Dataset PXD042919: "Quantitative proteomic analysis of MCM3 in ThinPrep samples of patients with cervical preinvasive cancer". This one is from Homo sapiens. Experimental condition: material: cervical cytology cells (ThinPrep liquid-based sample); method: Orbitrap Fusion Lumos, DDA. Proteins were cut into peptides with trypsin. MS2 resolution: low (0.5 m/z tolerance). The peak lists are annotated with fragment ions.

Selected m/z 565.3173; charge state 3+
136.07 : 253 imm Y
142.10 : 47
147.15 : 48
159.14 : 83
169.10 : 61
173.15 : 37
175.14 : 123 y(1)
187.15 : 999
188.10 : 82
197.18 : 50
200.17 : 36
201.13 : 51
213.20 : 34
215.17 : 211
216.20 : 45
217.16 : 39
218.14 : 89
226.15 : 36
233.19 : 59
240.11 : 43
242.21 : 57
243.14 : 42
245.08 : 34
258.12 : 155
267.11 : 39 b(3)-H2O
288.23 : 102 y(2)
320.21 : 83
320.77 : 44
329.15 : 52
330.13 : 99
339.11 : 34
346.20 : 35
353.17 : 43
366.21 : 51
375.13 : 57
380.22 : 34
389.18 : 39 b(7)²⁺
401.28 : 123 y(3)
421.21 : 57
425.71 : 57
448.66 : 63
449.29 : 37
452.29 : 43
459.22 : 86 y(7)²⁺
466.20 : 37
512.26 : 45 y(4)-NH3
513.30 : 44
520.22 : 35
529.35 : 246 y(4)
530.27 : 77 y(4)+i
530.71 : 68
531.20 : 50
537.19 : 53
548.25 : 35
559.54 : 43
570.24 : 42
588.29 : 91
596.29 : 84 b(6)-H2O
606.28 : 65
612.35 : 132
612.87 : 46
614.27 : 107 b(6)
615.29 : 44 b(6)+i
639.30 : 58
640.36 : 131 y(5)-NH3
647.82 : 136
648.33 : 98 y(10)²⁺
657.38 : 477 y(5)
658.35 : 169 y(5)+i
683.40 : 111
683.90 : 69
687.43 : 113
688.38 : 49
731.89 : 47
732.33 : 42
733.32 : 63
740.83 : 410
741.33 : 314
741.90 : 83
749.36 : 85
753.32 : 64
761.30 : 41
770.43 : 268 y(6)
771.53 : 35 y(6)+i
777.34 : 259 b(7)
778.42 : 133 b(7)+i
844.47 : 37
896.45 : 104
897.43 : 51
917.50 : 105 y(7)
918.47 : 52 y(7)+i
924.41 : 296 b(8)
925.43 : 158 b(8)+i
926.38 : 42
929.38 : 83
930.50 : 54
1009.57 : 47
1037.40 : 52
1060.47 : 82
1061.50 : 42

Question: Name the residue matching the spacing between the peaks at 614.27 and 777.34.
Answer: Difference 163.07, in line with tyrosine (Y) (residue mass 163.06).

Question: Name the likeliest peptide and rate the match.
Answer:
- AGRDITYFIQQLLR - 99%

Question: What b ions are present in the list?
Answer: b6, b7 and b8.

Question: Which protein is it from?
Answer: Actin-related protein 3C (ACTR3C, Q9C0K3), residues 67 to 80; it is shared, with other genes numbering 2.

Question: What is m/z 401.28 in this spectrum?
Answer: m/z 401.28 is identified as y(3), representing the last 3 residues (LLR), charge 1+.

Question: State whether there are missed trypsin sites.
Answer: The sequence shows 1: after R3.